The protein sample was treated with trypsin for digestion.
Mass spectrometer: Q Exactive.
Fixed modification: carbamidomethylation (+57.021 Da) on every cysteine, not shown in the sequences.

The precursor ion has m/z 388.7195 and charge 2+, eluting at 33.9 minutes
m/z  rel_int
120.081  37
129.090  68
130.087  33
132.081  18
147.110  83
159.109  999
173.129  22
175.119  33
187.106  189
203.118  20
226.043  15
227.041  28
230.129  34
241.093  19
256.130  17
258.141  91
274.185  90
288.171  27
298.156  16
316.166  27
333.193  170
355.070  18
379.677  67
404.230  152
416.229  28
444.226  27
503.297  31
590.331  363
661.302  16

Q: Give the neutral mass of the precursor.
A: The neutral mass is 775.424 Da, from (m/z − 1.00728) × 2.

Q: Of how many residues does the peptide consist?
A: A total of 7 residues.

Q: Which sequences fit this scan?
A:
#1 SVSVAWK | 99%

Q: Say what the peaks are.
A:
  130.087 y1-NH3
  147.110 y1
  187.106 b2
  256.130 b3-H2O
  316.166 y2-NH3
  333.193 y2
  404.230 y3
  444.226 SVAW internal
  503.297 y4
  590.331 y5

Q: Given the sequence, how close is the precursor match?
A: Compared with the calculated m/z (388.7187), the error amounts to +2.1 ppm.

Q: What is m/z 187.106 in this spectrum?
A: The peak at m/z 187.106 is b2: the first 2 residues (SV), charge 1+.

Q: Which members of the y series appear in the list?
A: y1, y2, y3, y4 and y5.